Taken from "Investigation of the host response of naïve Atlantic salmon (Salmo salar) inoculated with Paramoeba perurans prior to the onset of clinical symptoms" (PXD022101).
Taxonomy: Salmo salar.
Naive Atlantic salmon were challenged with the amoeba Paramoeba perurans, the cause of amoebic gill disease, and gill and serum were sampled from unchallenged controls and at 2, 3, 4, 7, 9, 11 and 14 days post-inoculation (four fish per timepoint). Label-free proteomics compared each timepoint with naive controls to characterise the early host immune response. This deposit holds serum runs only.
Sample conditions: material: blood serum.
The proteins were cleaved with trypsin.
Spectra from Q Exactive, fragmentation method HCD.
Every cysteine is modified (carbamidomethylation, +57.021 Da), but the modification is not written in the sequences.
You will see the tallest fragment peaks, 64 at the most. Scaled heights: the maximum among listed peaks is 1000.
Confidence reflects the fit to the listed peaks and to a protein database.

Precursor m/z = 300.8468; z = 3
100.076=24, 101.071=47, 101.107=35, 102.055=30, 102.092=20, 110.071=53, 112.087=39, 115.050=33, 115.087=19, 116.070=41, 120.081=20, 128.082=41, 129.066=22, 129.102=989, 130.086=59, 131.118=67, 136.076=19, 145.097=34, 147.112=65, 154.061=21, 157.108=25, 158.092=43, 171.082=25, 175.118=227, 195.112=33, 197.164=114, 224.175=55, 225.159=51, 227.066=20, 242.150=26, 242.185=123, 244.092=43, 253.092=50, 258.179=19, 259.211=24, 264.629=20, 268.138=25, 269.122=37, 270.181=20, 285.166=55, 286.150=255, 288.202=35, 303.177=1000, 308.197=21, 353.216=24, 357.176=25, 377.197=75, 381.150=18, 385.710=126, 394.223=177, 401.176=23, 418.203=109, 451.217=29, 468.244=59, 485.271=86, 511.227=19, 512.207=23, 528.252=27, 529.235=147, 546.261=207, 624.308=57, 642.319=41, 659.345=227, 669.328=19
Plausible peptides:
1. LKLQDQR (high)
PTMs: none; Molecular formula: C38H69N13O12; Calculated mass: 899.5189 Da; Mass error: -0.3 ppm; Explained intensity: 58%; Backbone bonds with an ion: 6 of 6; Order taken from the database: none
Fragment matches: 303.177 y(2), 286.150 y(2)-NH3, 659.345 y(5), 175.118 y(1), 546.261 y(4), 394.223 y(6)++, 529.235 y(4)-NH3, 385.710 y(6)-NH3++, 242.185 b(2), 418.203 y(3), 485.271 internal-KLQD, 224.175 b(2)-H2O, 285.166 y(2)-H2O, 225.159 b(2)-NH3, 101.071 immonium Q, 244.092 internal-QD, 158.092 y(1)-NH3, 642.319 y(5)-NH3, 112.087 immonium R-NH3, 101.107 immonium K, 528.252 y(4)-H2O, 242.150 internal-LQ, 157.108 y(1)-H2O, 357.176 internal-LQD, 401.176 y(3)-NH3, 264.629 y(4)-H2O++